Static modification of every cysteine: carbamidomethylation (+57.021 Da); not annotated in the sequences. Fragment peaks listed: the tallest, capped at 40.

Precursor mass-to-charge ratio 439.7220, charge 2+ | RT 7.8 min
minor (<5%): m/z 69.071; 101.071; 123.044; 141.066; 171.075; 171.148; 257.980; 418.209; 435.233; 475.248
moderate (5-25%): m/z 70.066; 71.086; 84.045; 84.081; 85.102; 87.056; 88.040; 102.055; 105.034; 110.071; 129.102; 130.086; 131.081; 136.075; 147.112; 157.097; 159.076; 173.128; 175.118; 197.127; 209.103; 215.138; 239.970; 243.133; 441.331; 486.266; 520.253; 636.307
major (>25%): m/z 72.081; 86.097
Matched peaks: no ion series assigned
Suggested sequence: no reliable match

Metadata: This sample is of Homo sapiens origin. Sample details: material: brain-derived extracellular vesicles (prefrontal cortex, post-mortem); clinical group: non-demented control; extract: enriched-small extracellular vesicles; brain dissociation enzyme: collagenase. The digestion used trypsin. The spectra come from Q Exactive, and fragmentation was by HCD.